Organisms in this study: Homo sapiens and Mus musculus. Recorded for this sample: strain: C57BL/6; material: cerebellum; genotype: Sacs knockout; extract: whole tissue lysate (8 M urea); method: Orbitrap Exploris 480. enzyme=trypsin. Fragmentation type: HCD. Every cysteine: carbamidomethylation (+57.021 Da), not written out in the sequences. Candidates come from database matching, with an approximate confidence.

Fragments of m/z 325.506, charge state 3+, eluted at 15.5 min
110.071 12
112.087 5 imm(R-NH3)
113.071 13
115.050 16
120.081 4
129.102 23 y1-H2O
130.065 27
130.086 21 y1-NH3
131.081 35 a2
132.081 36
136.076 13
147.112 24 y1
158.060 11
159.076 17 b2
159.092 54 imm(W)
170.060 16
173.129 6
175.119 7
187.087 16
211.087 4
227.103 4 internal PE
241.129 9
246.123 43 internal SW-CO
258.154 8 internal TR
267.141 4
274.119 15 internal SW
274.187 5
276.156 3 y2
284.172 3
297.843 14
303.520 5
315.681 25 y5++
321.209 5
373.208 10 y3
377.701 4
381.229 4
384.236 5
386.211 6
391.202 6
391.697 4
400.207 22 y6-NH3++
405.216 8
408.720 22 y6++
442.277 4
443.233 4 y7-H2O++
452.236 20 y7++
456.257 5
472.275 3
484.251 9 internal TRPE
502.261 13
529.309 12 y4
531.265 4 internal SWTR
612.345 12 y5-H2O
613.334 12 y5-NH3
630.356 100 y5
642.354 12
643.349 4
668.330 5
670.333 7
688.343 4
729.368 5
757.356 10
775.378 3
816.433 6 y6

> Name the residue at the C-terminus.
Lysine, K.

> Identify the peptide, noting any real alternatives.
ASWTRPEK
Conf.: very strong, 99%

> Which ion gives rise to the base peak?
The identity of the m/z 630.356 peak is y5: the last 5 residues (TRPEK), charge 1+.